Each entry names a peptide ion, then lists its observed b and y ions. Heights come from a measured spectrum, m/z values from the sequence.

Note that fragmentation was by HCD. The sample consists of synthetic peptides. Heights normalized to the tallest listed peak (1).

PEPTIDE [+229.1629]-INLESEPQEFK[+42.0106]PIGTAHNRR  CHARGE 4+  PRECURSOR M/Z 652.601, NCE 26
- 175.119,0.01 y1
- 343.254,0.01 b1
- 406.218,0.01 y7^2
- 457.297,0.08 b2
- 511.286,0.12 y9^2
- 564.969,1.00 y14^3
- 570.381,0.14 b3
- 596.339,0.06 y10^2
- 669.873,0.20 y11^2
- 699.424,0.18 b4
- 734.394,0.26 y12^2
- 786.456,0.10 b5
- 798.424,0.10 y13^2
- 846.950,0.59 y14^2
- 911.471,0.02 y15^2
- 915.498,0.40 b6
- 954.987,0.07 y16^2

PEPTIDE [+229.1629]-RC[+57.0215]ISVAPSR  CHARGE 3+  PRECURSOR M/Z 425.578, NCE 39
- 175.119,0.90 y1
- 180.106,0.20 y3^2
- 193.639,0.26 b1^2
- 215.624,0.03 y4^2
- 262.151,0.11 y2
- 273.655,0.28 b2^2
- 330.197,0.08 b3^2
- 359.204,0.87 y3
- 373.713,0.58 b4^2
- 386.271,0.10 b1
- 423.247,0.70 b5^2
- 430.241,0.92 y4
- 458.765,1.00 b6^2
- 507.292,0.09 b7^2
- 546.302,0.04 b2
- 550.808,0.17 b8^2
- 616.341,0.43 y6
- 659.386,0.02 b3
- 746.418,0.07 b4
- 845.486,0.07 b5
- 889.456,0.08 y8
- 916.524,0.06 b6

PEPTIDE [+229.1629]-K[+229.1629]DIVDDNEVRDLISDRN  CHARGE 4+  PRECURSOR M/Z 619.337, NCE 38
- 133.061,0.05 y1
- 289.162,0.27 y2
- 294.218,0.08 b1^2
- 351.731,1.00 b2^2
- 404.189,0.01 y3
- 408.273,0.19 b3^2
- 457.807,0.12 b4^2
- 491.221,0.12 y4
- 494.762,0.01 y8^2
- 515.321,0.32 b5^2
- 544.296,0.45 y9^2
- 548.310,0.05 b10^3
- 572.834,0.65 b6^2
- 586.653,0.18 b11^3
- 587.428,0.02 b1
- 604.305,0.10 y5
- 608.818,0.16 y10^2
- 624.347,0.10 b12^3
- 629.856,0.31 b7^2
- 662.042,0.09 b13^3
- 665.839,0.27 y11^2
- 691.053,0.04 b14^3
- 694.377,0.47 b8^2
- 702.455,0.03 b2
- 717.389,0.12 y6
- 723.353,0.11 y12^2
- 729.395,0.30 b15^3
- 743.911,0.04 b9^2
- 780.866,0.03 y13^2
- 830.400,0.07 y14^2
- 832.416,0.09 y7
- 879.475,0.02 b11^2
- 886.942,0.07 y15^2
- 944.456,0.03 y16^2

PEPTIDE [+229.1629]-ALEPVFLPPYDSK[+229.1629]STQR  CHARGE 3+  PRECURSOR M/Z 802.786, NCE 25
- 468.277,0.75 y6^2
- 543.334,0.50 b3
- 704.375,1.00 y10^2
- 739.455,0.25 b5
- 886.524,0.50 b6
- 932.512,0.25 y14^2
- 999.608,0.50 b7
- 1407.743,0.25 y10

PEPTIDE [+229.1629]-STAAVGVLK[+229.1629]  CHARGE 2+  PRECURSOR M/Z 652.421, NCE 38
- 317.202,0.45 b1
- 376.276,0.88 y1
- 418.250,0.40 b2
- 489.287,0.54 b3
- 489.360,0.56 y2
- 560.324,0.98 b4
- 588.428,0.15 y3
- 645.450,1.00 y4
- 659.393,0.65 b5
- 716.414,0.56 b6
- 744.518,0.35 y5
- 815.482,0.38 b7
- 886.592,0.17 y7
- 928.567,0.19 b8
- 987.640,0.14 y8

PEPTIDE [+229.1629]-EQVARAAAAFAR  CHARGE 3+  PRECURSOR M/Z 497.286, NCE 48
- 175.119,1.00 y1
- 246.156,0.13 y2
- 359.213,0.50 b1
- 393.224,0.10 y3
- 407.243,0.15 b5^2
- 442.761,0.06 b6^2
- 452.759,0.01 y9^2
- 478.280,0.16 b7^2
- 487.271,0.80 b2
- 502.293,0.02 y10^2
- 513.798,0.23 b8^2
- 549.317,0.12 b9^2
- 566.323,0.03 y11^2
- 586.340,0.28 b3
- 606.336,0.15 y6
- 622.851,0.01 b10^2
- 657.377,0.10 b4
- 658.370,0.04 b11^2
- 677.373,0.19 y7
- 1026.589,0.01 b8
- 1097.626,0.02 b9

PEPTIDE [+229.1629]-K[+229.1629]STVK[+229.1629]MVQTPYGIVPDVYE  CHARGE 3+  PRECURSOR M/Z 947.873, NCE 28
- 148.060,0.02 y1
- 311.124,0.17 y2
- 410.192,0.03 y3
- 622.272,0.43 y5
- 681.941,0.01 b6^2
- 721.340,0.06 y6
- 731.475,0.05 b7^2
- 795.504,0.07 b8^2
- 846.028,0.18 b9^2
- 976.086,0.07 b11^2
- 1004.597,0.16 b12^2
- 1061.139,0.40 b13^2
- 1110.673,1.00 b14^2
- 1151.562,0.01 y10
- 1216.713,0.09 b16^2
- 1266.247,0.09 b17^2